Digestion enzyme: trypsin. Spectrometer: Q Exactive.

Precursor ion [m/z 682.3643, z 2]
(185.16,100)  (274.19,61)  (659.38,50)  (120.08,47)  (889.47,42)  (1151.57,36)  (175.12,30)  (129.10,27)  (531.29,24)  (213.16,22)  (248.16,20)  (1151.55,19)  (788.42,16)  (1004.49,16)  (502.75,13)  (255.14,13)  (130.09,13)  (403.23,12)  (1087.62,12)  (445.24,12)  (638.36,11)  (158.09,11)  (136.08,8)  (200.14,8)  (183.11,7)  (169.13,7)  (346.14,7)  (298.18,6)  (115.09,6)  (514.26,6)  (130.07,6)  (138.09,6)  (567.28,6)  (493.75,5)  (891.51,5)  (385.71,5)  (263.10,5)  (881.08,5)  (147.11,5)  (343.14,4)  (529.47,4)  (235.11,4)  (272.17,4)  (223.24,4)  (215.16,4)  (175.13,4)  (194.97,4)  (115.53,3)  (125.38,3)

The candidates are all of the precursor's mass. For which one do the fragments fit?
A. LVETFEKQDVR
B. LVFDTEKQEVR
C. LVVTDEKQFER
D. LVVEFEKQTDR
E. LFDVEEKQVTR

B = LVFDTEKQEVR.

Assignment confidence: very high, 99%
Fragment annotation: 185.16 a2, 274.19 y2, 659.38 y5, 120.08 immonium F, 889.47 y7, 1151.57 y9, 175.12 y1, 531.29 y4, 213.16 b2, 788.42 y6, 1004.49 y8, 502.75 y8^2, 403.23 y3, 445.24 y7^2, 158.09 y1-17, 514.26 y4-17, 567.28 y9-18^2, 493.75 y8-18^2, 385.71 y6-18^2, 263.10 internal FD, 235.11 internal FD-28